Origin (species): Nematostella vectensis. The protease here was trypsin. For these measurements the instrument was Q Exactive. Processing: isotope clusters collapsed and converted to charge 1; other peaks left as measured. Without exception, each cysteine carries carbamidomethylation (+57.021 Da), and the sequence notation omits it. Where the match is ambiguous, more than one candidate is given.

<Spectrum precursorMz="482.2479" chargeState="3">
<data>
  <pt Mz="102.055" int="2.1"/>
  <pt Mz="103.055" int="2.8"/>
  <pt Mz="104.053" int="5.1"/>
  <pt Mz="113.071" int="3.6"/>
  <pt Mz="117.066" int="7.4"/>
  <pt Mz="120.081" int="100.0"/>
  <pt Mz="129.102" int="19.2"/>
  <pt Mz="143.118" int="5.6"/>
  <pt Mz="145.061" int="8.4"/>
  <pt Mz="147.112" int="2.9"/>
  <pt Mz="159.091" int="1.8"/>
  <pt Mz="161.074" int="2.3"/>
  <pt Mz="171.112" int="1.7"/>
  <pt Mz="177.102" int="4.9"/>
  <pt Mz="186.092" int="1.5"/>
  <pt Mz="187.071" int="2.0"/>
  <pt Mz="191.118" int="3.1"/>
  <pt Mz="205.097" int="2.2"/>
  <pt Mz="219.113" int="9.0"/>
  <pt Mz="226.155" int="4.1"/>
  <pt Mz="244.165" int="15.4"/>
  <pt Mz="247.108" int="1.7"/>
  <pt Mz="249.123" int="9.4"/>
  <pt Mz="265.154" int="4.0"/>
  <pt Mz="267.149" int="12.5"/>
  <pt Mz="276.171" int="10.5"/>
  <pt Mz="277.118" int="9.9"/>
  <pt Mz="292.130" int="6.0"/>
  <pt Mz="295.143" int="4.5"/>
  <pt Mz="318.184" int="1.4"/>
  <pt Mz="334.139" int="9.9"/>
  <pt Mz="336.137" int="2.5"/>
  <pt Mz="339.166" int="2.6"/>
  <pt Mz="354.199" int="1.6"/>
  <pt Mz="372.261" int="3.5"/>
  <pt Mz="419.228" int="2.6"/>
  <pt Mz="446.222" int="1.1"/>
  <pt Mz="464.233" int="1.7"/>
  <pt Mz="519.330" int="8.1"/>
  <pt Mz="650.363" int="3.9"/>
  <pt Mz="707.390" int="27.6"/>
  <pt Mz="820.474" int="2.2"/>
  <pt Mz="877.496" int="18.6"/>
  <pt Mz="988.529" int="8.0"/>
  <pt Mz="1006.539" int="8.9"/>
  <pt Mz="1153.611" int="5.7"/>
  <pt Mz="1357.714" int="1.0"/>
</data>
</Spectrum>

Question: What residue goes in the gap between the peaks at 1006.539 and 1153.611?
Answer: With a residue mass of 147.068, phenylalanine (F) matches the gap of 147.072.

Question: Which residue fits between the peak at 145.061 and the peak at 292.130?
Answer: The separation is 147.069, consistent with phenylalanine (F) at residue mass 147.068.

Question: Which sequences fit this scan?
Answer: {"SGFFEGIGMFKPK": 0.99}

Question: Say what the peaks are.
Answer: 147.112 = y1 | 244.165 = y2 | 372.261 = y3 | 519.330 = y4 | 650.363 = y5 | 707.390 = y6 | 354.199 = y6²⁺ | 820.474 = y7 | 877.496 = y8 | 1006.539 = y9 | 1153.611 = y10 | 145.061 = b2 | 292.130 = b3 | 129.102 = y1-H2O | 226.155 = y2-H2O | 988.529 = y9-H2O | 117.066 = a2 | 143.118 = GI-CO internal | 171.112 = GI internal | 177.102 = GF-CO internal | 187.071 = EG internal | 205.097 = GF internal | 249.123 = FE-CO internal | 267.149 = FF-CO internal | 276.171 = FK internal | 277.118 = FE internal | 295.143 = FF internal | 334.139 = FEG internal | 336.137 = GMF internal | 464.233 = GMFK internal | 102.055 = imm. E | 104.053 = imm. M | 120.081 = imm. F

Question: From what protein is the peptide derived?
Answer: PB1 domain-containing protein (NEMVEDRAFT_v1g243127, A7S631), residues 358 to 370.